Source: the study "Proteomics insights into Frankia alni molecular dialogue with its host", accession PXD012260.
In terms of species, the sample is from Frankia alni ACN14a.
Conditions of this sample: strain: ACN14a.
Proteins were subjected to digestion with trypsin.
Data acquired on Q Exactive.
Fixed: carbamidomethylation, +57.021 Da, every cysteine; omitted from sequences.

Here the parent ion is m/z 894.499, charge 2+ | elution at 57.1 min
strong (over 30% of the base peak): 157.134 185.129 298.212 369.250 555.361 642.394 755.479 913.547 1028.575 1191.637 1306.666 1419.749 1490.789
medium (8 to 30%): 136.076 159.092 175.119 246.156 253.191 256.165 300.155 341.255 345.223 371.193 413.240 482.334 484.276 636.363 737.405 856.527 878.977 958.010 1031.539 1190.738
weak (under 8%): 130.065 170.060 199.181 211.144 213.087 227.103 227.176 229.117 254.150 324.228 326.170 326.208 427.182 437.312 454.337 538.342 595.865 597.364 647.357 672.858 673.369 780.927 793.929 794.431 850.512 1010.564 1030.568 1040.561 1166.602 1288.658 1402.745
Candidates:
1) ALIALDYDGTLSPIVAR, probability 99%
Molecular formula: C81H134N20O25
Theoretical neutral mass: 1786.9829 Da
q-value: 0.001
From protein: Trehalose 6-phosphate phosphatase (otsB, Q0RB68)
Order taken from the database: A1-L2, P13-I14
Peak assignments:
298.212 → b3
1306.666 → y12
185.129 → b2
913.547 → y9
1191.637 → y11
369.250 → b4
1028.575 → y10
642.394 → y6
555.361 → y5
1419.749 → y13
157.134 → a2
1490.789 → y14
755.479 → y7
175.119 → y1
246.156 → y2
341.255 → a4
300.155 → internal ALD
856.527 → y8
413.240 → internal IALD
345.223 → y3
482.334 → b5
136.076 → imm(Y)
1288.658 → y12-18
794.431 → y15-17^2+ iso1
211.144 → internal PI
793.929 → y15-17^2+
597.364 → b6
199.181 → internal LI-28
227.176 → internal LI
1010.564 → y10-18
454.337 → a5
229.117 → internal LD